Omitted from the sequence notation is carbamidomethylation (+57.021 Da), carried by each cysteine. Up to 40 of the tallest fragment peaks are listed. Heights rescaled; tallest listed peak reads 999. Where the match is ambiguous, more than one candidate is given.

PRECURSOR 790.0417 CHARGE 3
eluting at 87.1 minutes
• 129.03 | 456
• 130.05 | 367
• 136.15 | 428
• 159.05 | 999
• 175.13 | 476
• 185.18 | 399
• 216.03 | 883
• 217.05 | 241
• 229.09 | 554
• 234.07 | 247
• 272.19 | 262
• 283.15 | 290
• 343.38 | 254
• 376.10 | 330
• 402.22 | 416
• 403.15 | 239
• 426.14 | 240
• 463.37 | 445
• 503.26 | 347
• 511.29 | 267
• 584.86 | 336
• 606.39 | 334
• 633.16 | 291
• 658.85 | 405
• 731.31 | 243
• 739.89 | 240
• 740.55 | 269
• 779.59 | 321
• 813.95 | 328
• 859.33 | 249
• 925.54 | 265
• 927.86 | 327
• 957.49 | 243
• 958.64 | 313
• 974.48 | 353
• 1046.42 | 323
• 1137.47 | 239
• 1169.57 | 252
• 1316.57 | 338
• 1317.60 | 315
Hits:
#1 TNWLNNFYFGGEHGVEGSIAR [90%]
Modifications: none; Molecular formula: C107H150N30O32
Fragment assignments: imm(Y) (136.15), imm(W) (159.05), y1 (175.13), b2 (216.03), b3 (402.22), y9^2 (463.37), y5 (503.26), y12^2 (584.86), y7 (731.31), y14^2 (739.89), y9 (925.54), y17^2 (927.86)

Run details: Sampled organism(s): Mycolicibacterium smegmatis. Sample conditions: material: whole cells; medium: Middlebrook 7H9; time: mid-exponential phase (OD600 0.8); genotype: nagA deletion mutant. Cleavage enzyme: trypsin. Run on Orbitrap Fusion. Fragments were measured at unit resolution, so match them within 0.5 m/z.